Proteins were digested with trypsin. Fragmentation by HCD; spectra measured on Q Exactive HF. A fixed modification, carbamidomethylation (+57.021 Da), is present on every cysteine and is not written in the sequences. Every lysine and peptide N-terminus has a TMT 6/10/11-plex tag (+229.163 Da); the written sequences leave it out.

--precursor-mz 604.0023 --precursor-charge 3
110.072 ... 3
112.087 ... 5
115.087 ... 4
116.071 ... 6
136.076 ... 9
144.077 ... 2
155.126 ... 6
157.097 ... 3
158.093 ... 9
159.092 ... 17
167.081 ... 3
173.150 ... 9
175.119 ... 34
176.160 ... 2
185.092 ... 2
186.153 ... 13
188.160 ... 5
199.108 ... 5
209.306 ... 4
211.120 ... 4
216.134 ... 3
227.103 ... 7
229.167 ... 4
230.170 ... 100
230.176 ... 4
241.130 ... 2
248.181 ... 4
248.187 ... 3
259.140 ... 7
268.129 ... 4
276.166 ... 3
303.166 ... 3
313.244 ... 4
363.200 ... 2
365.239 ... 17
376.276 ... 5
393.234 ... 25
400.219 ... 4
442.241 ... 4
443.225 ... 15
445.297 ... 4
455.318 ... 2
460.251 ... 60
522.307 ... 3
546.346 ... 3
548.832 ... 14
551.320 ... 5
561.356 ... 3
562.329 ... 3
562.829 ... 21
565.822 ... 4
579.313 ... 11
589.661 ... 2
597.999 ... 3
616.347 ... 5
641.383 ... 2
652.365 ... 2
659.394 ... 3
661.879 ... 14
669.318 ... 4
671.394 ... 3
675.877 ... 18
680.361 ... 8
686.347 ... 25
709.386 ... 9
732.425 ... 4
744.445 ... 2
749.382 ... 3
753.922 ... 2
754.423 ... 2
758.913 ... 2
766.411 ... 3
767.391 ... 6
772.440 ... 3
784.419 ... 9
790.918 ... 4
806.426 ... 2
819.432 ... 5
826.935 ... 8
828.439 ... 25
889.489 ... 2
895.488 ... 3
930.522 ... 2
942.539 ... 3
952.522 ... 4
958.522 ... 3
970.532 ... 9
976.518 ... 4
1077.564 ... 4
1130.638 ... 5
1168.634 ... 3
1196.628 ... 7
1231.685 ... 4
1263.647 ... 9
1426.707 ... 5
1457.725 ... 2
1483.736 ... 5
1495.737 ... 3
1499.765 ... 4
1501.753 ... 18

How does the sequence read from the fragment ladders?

In neutral form, the 3+ precursor at m/z 604.0023 has a mass of 1808.985 Da.

y series from the C-terminal end, starting value H2O + H+ (19.018):
y1 175.119: +156.101 = R
y2 276.166: +101.047 = T
y3 363.200: +87.034 = S
y4 460.251: +97.051 = P
y6 686.347: +226.096 = perhaps E + P (order unknown)
y8 1130.638: +444.291 = perhaps K(+229.16) + S (order unknown)
y9 1231.685: +101.047 = T
Step from the last y ion to MH+: 578.31 = perhaps W + Y, after taking off the terminal +229.16 (order unknown)

Stepping through the b ions from the N-terminus, beginning from a proton (1.007):
b1 393.234: +392.227 = Y with the terminal +229.16
b2 579.313: +186.079 = W
b3 680.361: +101.048 = T
b4 767.391: +87.030 = S

Given the precursor mass, the b ion at 767.391 and the y ion at 686.347 break bonds that are 357.26 apart: K(+229.16)

Reading, N- to C-terminus: YWTSK[226.096 Da]PSTR (unresolved stretches are given as masses).

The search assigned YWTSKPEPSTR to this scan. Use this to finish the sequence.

226.096: PE, 226.095 by calculation
Peptide mass: 1808.983 Da (calculated).

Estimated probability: 99%
Peak assignments:
- imm R-NH3, 112.087
- imm Y, 136.076
- int PS-CO, 157.097
- y(1)-NH3, 158.093
- imm W, 159.092
- int PS-H2O, 167.081
- y(1), 175.119
- int PS, 185.092
- int PE-CO, 199.108
- int PE, 227.103
- whole tag, 230.170
- y(2)-NH3, 259.140
- y(2), 276.166
- y(3), 363.200
- a(1), 365.239
- b(1), 393.234
- y(4)-H2O, 442.241
- y(4)-NH3, 443.225
- int SK, 445.297
- int KP, 455.318
- y(4), 460.251
- y(7)++, 522.307
- int TSK, 546.346
- a(2), 551.320
- b(5)++, 562.829
- y(8)++, 565.822
- b(2), 579.313
- prec-H2O+++, 597.999
- y(9)++, 616.347
- a(3), 652.365
- y(6)-NH3, 669.318
- int SKPE, 671.394
- b(7)++, 675.877
- b(3), 680.361
- y(6), 686.347
- y(10)++, 709.386
- int WTSK, 732.425
- b(4)-H2O, 749.382
- b(9)-H2O++, 758.913
- b(4), 767.391
- y(8), 1130.638
- y(9), 1231.685